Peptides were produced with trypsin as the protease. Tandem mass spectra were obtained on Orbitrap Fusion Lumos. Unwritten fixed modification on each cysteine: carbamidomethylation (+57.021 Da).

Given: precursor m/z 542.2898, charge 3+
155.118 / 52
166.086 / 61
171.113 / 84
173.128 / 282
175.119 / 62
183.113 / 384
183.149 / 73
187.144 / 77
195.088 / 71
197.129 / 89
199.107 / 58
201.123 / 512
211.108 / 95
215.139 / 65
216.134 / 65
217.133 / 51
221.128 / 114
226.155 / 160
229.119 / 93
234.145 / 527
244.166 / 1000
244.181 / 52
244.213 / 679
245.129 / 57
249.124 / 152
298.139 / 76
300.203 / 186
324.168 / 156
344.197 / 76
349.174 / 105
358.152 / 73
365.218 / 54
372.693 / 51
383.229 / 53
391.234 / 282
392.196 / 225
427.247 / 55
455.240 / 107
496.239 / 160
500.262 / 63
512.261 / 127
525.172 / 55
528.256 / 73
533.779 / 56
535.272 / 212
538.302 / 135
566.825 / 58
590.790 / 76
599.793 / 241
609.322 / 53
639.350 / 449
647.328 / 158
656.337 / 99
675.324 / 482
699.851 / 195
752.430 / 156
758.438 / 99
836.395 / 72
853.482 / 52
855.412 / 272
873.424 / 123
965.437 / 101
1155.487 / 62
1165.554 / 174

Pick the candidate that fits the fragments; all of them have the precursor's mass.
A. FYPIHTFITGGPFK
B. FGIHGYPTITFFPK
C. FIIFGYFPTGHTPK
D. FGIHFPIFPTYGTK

B - FGIHGYPTITFFPK. Matching b and y ions: 1 for A, 11 for B, 1 for C and 1 for D.

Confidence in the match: 99%
Fragment ions: 244.17 (y2), 391.23 (y3), 538.30 (y4), 639.35 (y5), 752.43 (y6), 853.48 (y7), 427.25 (y7(2+)), 455.24 (b4), 512.26 (b5), 675.32 (b6), 873.42 (b8), 226.16 (y2-H2O), 855.41 (b8-H2O), 535.27 (b10-H2O(2+)), 647.33 (a6), 358.15 (internal-HGY), 392.20 (internal-FFP)